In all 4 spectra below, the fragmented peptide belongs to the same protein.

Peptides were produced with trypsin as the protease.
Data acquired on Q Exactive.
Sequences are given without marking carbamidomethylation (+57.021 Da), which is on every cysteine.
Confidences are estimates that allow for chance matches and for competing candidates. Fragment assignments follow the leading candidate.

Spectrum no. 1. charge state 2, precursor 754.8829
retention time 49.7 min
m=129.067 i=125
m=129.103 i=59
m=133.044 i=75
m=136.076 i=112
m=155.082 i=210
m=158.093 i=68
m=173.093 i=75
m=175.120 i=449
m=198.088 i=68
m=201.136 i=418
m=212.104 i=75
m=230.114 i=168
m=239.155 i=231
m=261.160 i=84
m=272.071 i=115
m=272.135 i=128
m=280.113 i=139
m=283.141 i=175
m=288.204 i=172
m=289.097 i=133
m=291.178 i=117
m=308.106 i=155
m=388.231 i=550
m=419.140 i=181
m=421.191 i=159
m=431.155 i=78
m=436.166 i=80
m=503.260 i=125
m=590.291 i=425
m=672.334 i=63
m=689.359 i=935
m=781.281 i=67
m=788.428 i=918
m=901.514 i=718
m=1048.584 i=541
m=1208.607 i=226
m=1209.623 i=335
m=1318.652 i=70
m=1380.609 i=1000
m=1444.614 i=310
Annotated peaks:
ion	m/z
y(1)+	175.120
y(3)+	388.231
y(4)+	503.260
y(5)+	590.291
y(6)+	689.359
y(7)+	788.428
y(8)+	901.514
y(9)+	1048.584
y(10)+	1208.607
b(2)+	173.093
y(1)-NH3+	158.093
y(2)-NH3+	272.135
y(6)-NH3+	672.334
y(11)-H2O+	1318.652
b(2)-H2O+	155.082
b(3)-H2O+	283.141
int(TQ-H2O)	212.104
int(TQ)	230.114
int(FL)	261.160
int(CF-CO)	280.113
int(QC)	289.097
int(CF)	308.106
int(CFL)	421.191
int(QCF)	436.166
Imm-C(cam)	133.044
Top candidate: ATQCFLVVSDVNR
Confidence in the match: almost certain
Next best: -

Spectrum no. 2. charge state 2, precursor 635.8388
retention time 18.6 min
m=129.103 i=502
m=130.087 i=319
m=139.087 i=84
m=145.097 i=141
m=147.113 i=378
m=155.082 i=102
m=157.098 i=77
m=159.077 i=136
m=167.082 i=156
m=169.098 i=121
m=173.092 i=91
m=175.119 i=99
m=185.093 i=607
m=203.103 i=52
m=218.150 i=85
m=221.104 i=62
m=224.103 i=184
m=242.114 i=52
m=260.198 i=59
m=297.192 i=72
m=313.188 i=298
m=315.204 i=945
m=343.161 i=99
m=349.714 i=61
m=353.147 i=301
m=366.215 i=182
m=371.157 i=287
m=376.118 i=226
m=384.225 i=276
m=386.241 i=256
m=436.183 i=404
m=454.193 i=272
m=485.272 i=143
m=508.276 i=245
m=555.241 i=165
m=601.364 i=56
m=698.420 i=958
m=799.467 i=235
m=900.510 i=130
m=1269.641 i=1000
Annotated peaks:
ion	m/z
y(1)+	147.113
y(2)+	218.150
y(3)+	315.204
y(4)+	386.241
y(6)+	601.364
y(7)+	698.420
y(7)++	349.714
y(8)+	799.467
y(9)+	900.510
b(4)+	371.157
y(1)-H2O+	129.103
y(1)-NH3+	130.087
y(3)-H2O+	297.192
b(4)-H2O+	353.147
b(5)-H2O+	454.193
b(6)-H2O+	555.241
a(3)+	242.114
a(4)+	343.161
int(AT-CO)	145.097
int(AT-H2O)	155.082
int(PS-CO)	157.098
int(SA)	159.077
int(PS-H2O)	167.082
int(AP)	169.098
int(AT)	173.092
int(PS)	185.093
int(TT)	203.103
int(PSK)	313.188
int(PSKA)	384.225
Top candidate: (pyro)-QSATTTPSKAPAK
Confidence in the match: almost certain
Next best: -

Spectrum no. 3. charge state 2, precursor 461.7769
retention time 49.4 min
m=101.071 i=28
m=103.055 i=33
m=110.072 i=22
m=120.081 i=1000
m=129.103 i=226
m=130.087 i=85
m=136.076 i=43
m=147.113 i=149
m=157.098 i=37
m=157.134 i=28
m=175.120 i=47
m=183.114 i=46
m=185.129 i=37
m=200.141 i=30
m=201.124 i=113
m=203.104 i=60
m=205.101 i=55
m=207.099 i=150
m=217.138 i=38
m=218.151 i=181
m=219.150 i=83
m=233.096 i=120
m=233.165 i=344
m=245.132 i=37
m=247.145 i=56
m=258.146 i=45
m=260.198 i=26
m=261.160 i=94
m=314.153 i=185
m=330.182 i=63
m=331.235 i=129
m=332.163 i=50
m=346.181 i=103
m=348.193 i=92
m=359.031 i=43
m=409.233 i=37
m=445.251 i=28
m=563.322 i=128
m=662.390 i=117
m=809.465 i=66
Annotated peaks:
ion	m/z
y(1)+	147.113
y(2)+	218.151
y(3)+	331.235
y(5)+	563.322
y(6)+	662.390
y(7)+	809.465
b(2)+	261.160
y(1)-H2O+	129.103
y(1)-NH3+	130.087
y(2)-H2O+	200.141
y(2)-NH3+	201.124
y(4)-NH3+	445.251
a(2)+	233.165
int(LA-CO)	157.134
int(LA)	185.129
int(TM-CO)	205.101
int(ML-CO)	217.138
int(FV-CO)	219.150
int(TM)	233.096
int(ML)	245.132
int(FV)	247.145
int(VTM-H2O)	314.153
int(FVT-H2O)	330.182
int(VTM)	332.163
int(TML)	346.181
int(FVT)	348.193
Imm-F	120.081
Top candidate: IFVTMLAK
Confidence in the match: almost certain
Next best: -

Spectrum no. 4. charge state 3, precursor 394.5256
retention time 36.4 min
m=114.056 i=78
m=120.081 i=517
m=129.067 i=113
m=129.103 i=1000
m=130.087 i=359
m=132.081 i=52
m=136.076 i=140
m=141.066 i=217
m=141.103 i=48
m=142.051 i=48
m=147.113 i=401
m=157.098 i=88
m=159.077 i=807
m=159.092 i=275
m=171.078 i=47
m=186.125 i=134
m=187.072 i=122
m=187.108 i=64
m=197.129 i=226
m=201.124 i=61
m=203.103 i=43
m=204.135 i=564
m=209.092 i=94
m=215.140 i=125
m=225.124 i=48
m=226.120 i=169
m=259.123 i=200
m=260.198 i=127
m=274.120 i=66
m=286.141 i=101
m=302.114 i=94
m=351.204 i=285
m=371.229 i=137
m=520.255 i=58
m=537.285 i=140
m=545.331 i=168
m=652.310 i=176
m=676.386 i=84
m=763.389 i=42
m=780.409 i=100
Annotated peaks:
ion	m/z
y(1)+	147.113
y(2)+	204.135
y(3)+	351.204
y(4)+	537.285
y(5)+	652.310
y(6)+	780.409
b(2)+	187.072
y(1)-H2O+	129.103
y(1)-NH3+	130.087
y(2)-H2O+	186.125
y(2)-NH3+	187.108
y(4)-NH3+	520.255
a(2)+	159.077
int(DW-CO)	274.120
int(DW)	302.114
Imm-F	120.081
Imm-W	159.092
Top candidate: DATNKDWFGK
Confidence in the match: almost certain
Next best: -

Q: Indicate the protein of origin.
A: Uncharacterized protein (HMPREF9195_00544, A0AA87NTT5, Treponema medium).

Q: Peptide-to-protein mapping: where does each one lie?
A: QSATTTPSKAPAK (147-159), IFVTMLAK (292-299), DATNKDWFGK (492-501), ATQCFLVVSDVNR (502-514).

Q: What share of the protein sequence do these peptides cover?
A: Coverage by residue: 44 of 534 (8%).